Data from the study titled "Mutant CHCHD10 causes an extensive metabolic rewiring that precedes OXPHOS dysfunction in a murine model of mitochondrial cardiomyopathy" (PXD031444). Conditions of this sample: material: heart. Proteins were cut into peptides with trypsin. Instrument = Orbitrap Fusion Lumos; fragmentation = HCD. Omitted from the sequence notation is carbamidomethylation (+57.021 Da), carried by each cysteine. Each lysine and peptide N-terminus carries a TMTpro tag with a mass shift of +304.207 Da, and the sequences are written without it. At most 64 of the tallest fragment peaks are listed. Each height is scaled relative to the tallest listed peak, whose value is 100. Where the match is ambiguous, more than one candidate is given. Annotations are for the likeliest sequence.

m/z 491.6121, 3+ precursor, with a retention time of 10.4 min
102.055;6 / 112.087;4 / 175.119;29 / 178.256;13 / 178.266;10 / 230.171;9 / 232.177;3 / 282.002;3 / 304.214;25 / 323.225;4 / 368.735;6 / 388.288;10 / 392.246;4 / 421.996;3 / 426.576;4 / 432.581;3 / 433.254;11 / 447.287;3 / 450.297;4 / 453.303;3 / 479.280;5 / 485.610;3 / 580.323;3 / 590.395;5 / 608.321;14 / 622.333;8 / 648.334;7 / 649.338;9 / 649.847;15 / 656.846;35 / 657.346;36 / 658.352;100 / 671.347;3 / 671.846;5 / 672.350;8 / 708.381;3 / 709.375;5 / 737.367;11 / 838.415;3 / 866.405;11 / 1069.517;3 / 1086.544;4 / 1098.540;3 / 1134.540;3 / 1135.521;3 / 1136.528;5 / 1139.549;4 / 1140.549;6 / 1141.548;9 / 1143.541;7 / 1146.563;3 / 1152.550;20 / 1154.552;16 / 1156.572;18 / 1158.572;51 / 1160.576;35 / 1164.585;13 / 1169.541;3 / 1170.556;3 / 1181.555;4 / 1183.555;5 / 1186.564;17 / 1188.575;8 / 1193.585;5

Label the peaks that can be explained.
y1 +R at 175.119 | y2++ +K at 304.214 | y3++ +E at 368.735 | y4++ +E at 433.254 | b1 +S at 392.246 | b2 +S at 479.280 | b3 +E at 608.321 | b4 +E at 737.367 | b5 +E at 866.405 | y2-NH3 at 590.395 | a3 at 580.323 | a5 at 838.415 | precursor-H2O+++ at 485.610 | E immonium at 102.055 | R-NH3 immonium at 112.087

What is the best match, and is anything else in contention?
SSEEEKR [0.99]

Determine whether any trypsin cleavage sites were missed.
1: after K6.

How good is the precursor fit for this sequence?
With a calculated m/z of 491.6115, the error comes to +1.2 ppm.

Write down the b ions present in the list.
b1, b2, b3, b4 and b5.

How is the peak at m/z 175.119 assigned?
The peak at m/z 175.119 comes from y1, that is, the last residue (R), charge 1+.